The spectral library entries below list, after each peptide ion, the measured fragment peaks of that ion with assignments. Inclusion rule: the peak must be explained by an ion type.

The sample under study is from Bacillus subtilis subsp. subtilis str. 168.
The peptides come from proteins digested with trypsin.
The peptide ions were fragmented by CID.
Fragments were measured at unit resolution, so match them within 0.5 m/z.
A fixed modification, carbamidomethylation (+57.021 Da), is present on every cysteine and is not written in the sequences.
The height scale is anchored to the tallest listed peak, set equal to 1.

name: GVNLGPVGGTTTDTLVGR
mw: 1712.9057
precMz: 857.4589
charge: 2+
mz: [271.1,331.2,356.2,384.2,413.3,424.2,441.3,538.3,545.4,619.5,620.3,621.5,637.4,638.4,660.4,666.0,677.4,694.5,722.5,733.4,734.4,751.6,761.6,770.6,779.6,834.4,835.3,935.6,963.6,1020.6,1021.6,1059.6,1077.6,1078.6,1152.7,1176.8,1255.7,1273.7,1274.8,1330.8,1331.8,1383.8,1464.8,1482.8,1483.6]
intensity: [0.03,0.05,0.07,0.04,0.05,0.14,0.09,0.04,0.12,0.10,0.34,0.03,0.46,0.03,0.09,0.55,0.13,0.06,0.34,0.03,0.08,0.06,0.14,0.12,0.41,0.10,0.06,0.04,0.16,0.43,0.07,0.10,1.00,0.15,0.04,0.03,0.13,0.99,0.13,0.79,0.14,0.05,0.09,0.16,0.03]
ion: ["b3","y3","a4","b4","a5","b5-NH3","b5","b6","y5","b7-H2O","b7-NH3","b7-NH3 isotope","b7","b7 isotope","y6","y14++","b8-NH3","b8","y15++","b9-H2O","b9-NH3","b9","y7","y16-H2O++","y16++","b10-H2O","b10-H2O isotope","b11-H2O","y9","y10","y10 isotope","y11-H2O","y11","y11 isotope","b13-NH3","y12","y13-H2O","y13","y13 isotope","y14","y14 isotope","b15","b16-H2O","b16","b16 isotope"]
Probability correct: 99%

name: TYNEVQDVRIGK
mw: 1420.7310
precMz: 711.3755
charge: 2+
mz: [237.2,265.2,317.3,473.4,474.4,490.3,491.3,508.2,509.3,513.5,554.5,572.4,573.4,579.5,607.4,608.3,669.5,687.6,688.6,702.7,797.6,798.5,799.6,815.6,816.6,832.4,850.4,851.5,896.7,914.6,915.6,1043.7,1044.7,1105.7,1106.7,1157.8,1158.8,1218.8,1219.7,1275.8,1276.8]
intensity: [0.12,0.07,0.07,0.54,0.10,0.06,0.07,0.23,0.04,0.09,0.05,1.00,0.23,0.91,0.16,0.04,0.06,0.44,0.24,0.35,0.10,0.14,0.04,0.92,0.34,0.07,0.27,0.08,0.05,0.67,0.28,0.24,0.07,0.20,0.10,0.27,0.17,0.14,0.08,0.09,0.06]
ion: ["a2","b2","y3","y4","y4 isotope","b4-H2O","b4-NH3","b4","b4 isotope","y9-H2O++","y5-H2O","y5","y5 isotope","y10++","b5","b5 isotope","y6-H2O","y6","y6 isotope","precursor-H2O++","y7-H2O","y7-NH3","y7-NH3 isotope","y7","y7 isotope","b7-H2O","b7","b7 isotope","y8-H2O","y8","y8 isotope","y9","y9 isotope","b9","b9 isotope","y10","y10 isotope","b10","b10 isotope","b11","b11 isotope"]
Probability correct: 99%